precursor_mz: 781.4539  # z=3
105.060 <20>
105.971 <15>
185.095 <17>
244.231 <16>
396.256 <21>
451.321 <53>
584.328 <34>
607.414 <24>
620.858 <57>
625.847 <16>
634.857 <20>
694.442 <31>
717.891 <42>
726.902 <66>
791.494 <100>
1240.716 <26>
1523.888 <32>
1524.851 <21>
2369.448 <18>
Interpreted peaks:
y5 791.494
b11^2 726.902
y1 451.321
b11-18^2 717.891
b8^2 584.328
y4 694.442
y3 607.414
y5^2 396.256
b9^2 634.857
internal-PS 185.095
b9-18^2 625.847
Possible identities: {"[+304.2071]-RPPTAPENTPSVPSGVK[+304.2071]": "very likely"}
Molecular formula: C91[13C]14H174N24[15N]4O31
Calculated monoisotopic mass: 2341.3251 Da
Backbone bonds with an ion: 7 of 16
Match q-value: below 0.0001
Neutral mass: 2341.340 Da

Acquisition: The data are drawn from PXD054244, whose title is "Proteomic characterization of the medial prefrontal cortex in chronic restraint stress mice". Material from Mus musculus was analysed. Experimental condition: material: medial prefrontal cortex. The proteins had been digested by trypsin. Mass spectrometer used: Orbitrap Fusion Lumos.